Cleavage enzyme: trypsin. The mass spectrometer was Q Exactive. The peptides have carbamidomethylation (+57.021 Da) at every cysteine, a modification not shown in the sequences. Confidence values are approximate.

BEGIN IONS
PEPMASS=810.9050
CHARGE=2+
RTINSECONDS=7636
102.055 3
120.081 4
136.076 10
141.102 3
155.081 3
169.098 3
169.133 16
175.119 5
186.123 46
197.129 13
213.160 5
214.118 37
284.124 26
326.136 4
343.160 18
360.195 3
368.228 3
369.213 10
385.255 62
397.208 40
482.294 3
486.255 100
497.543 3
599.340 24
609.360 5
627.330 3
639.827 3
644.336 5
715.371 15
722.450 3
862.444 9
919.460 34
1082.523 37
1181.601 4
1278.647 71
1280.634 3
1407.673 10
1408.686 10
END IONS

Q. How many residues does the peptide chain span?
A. Its length is 15 residues.

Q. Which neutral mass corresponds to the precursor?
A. The neutral mass is 1619.795 Da, from (m/z − 1.00728) × 2.

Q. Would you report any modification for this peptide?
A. None.

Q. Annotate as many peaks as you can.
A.
102.055  Imm-E
120.081  Imm-F
136.076  Imm-Y
169.133  internal PV-28
175.119  y1
186.123  a2
197.129  internal PV
214.118  b2
326.136  b3-17
343.160  b3
368.228  y3-17
385.255  y3
639.827  y12^2+
644.336  y6
715.371  y7
862.444  y8
919.460  y9
1082.523  y10
1181.601  y11
1278.647  y12
1407.673  y13
1408.686  y13 isotope

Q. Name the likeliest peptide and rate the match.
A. NVEPVYGFASGDPLR (high)